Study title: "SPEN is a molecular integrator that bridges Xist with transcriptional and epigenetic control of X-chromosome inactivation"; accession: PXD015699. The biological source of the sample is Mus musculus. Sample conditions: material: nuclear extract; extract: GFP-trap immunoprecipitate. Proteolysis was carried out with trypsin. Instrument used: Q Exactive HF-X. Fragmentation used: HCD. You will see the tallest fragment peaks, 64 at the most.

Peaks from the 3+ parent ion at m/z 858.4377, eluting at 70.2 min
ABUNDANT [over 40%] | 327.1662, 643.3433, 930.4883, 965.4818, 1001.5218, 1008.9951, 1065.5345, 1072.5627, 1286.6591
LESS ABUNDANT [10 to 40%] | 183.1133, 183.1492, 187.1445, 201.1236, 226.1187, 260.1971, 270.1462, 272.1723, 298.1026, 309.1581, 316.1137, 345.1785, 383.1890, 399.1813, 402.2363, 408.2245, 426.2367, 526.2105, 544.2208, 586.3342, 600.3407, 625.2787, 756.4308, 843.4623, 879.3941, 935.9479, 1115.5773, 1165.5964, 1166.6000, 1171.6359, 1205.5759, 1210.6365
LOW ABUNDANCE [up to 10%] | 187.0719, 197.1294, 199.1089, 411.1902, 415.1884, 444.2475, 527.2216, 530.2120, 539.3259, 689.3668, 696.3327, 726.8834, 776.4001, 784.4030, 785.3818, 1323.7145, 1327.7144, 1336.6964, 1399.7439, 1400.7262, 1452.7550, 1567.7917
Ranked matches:
* GSVTVLSGYAADEITHCIRPQDIK (secure, 99%)
Molecular formula: C111H181N31O37S; Calculated monoisotopic mass: 2572.2955 Da; Explained intensity: 39%; Source protein: RNA demethylase ALKBH5 (Alkbh5, Q3TSG4); Protein positions: 252-275; Species: Mus musculus; Residues whose order the peaks leave open: G1-V3, G8-A11, T15-I18, P20-D22, I23-K24
Labelled peaks:
  226.1187 b(3)-18
  260.1971 y(2)
  298.1026 int ADE-18
  316.1137 int ADE
  327.1662 b(4)-18
  345.1785 b(4)
  426.2367 b(5)-18
  444.2475 b(5)
  539.3259 b(6)-18
  600.3407 y(5)
  726.8834 y(12)^2+
  756.4308 y(6)
  784.4030 y(13)^2+
  965.4818 y(17)^2+
  1008.9951 y(18)^2+
  1065.5345 y(19)^2+
  1165.5964 y(21)^2+
  1205.5759 b(23)-17^2+
  1210.6365 y(10)
  1323.7145 y(11)
  1452.7550 y(12)
  1567.7917 y(13)